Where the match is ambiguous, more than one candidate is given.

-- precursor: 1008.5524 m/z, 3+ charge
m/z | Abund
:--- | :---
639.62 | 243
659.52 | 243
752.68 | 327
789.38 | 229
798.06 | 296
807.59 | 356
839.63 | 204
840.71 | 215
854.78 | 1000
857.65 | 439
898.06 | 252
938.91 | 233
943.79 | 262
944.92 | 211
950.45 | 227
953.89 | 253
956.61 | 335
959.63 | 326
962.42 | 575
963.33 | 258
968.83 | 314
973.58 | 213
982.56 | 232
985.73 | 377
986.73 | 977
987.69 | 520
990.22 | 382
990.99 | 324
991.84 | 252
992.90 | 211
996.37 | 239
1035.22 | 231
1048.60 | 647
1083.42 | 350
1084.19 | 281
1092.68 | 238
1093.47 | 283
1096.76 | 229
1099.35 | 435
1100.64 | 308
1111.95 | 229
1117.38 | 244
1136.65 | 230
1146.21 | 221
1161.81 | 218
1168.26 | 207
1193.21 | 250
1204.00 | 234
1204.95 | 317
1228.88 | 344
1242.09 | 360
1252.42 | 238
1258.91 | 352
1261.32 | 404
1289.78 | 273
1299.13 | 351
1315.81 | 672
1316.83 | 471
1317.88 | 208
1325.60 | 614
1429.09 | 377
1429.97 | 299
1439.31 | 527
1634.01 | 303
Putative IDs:
#1 LAGGKLVLSKEGAEQIISEIQ[Deamidated]NQLQNLK at M+1 (0.20)
#2 LAGGKLVLSKEGAEQIISEIQ[Deamidated]NQLQ[Deamidated]NLK (0.10)
#3 LAGGKLVLSKEGAEQ[Deamidated]IISEIQ[Deamidated]NQLQNLK (0.10)
#4 LAGGKLVLSKEGAEQIISEIQNQ[Deamidated]LQ[Deamidated]NLK (0.05)
Fragment ions, taking the likeliest candidate: 639.62 -> b7, 752.68 -> b8, 798.06 -> b16++, 839.63 -> b9 or y7-H2O, 854.78 -> b17++, 857.65 -> y7, 898.06 -> b18++, 986.73 -> y8, 987.69 -> y8 iso1, 1092.68 -> y19++, 1096.76 -> b11, 1204.95 -> b23++, 1228.88 -> y10, 1242.09 -> y22++, 1252.42 -> b24-H2O++, 1261.32 -> b24++, 1299.13 -> y23++, 1315.81 -> y11, 1316.83 -> y11 iso1, 1325.60 -> b25++, 1429.09 -> y12, 1429.97 -> y12 iso1

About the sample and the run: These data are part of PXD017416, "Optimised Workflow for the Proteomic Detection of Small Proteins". This one is from Bacillus subtilis subsp. subtilis str. 168. The sample: strain: 168 trp+; material: cells (intracellular proteins); extract: Arg-C digest; method: LTQ Orbitrap Elite, CID. Fragmentation = CID. Expect fragment mass errors of up to 0.5 m/z.